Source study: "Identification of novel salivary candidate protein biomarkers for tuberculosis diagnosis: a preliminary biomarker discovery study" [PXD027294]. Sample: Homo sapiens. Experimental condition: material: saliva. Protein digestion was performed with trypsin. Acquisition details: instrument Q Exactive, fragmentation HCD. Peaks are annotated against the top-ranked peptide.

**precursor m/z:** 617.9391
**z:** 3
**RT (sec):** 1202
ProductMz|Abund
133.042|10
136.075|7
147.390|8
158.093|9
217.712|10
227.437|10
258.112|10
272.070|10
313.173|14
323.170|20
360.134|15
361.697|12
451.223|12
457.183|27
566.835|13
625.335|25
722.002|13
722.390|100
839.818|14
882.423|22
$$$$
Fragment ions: 625.335 y5; 313.173 y5++; 722.390 y6 +P; 361.697 y6++; 882.423 y7 +C(cam); 360.134 b3 +QC(cam)A; 457.183 b4 +P; 158.093 y1-NH3; 272.070 b2-NH3; 323.170 int. PPQ; 133.042 imm(C(cam))
Putative peptide: QC(cam)APPQQC(cam)C(cam)PPPQQR, 0.90
Mods: carbamidomethylation on C2, carbamidomethylation on C8 and carbamidomethylation on C9 | Molecular formula: C74H118N26O24S3 | Theoretical neutral mass: 1850.7974 Da | Mass error: -1.1 ppm | Matched intensity: 73% | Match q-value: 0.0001 | Organism: Homo sapiens | Measured neutral mass: 1850.795 Da | Stretches of unproven order: Q1-A3, P5-C8, P11-R15